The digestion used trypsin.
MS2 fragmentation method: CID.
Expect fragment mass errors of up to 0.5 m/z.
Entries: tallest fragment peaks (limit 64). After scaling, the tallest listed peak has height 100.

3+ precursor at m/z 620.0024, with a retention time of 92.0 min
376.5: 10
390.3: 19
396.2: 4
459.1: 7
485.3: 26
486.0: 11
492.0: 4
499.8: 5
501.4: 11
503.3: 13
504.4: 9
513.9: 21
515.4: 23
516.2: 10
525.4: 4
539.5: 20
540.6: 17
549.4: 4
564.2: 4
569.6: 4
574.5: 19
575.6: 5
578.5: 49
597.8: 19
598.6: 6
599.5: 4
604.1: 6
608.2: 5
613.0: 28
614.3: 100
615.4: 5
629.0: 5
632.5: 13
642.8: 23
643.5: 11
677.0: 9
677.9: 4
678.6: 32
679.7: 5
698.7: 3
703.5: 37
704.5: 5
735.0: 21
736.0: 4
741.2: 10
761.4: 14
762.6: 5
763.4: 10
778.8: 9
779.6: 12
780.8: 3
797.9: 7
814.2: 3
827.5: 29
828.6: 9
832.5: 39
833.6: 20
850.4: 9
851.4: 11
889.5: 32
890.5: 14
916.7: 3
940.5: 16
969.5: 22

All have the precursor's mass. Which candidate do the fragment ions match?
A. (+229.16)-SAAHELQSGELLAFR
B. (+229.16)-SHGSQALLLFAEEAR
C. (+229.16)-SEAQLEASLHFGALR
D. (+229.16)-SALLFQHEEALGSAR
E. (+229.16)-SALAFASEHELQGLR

The answer is D, (+229.16)-SALLFQHEEALGSAR. Matched b and y ions by option: 3 for A, 5 for B, 1 for C, 20 for D and 4 for E.

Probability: 99%
Ions assigned: 390.3 y4, 485.3 y9++ or y5-H2O, 501.4 b3, 503.3 y5, 513.9 b7++, 549.4 y10++, 574.5 y6, 575.6 y6 iso1, 578.5 b8++, 642.8 b9++, 678.6 b10++, 703.5 y7, 704.5 y7 iso1, 735.0 b11++, 761.4 b5, 762.6 b5 iso1, 763.4 b12++, 832.5 y8, 833.6 y8 iso1, 889.5 b6, 890.5 b6 iso1, 969.5 y9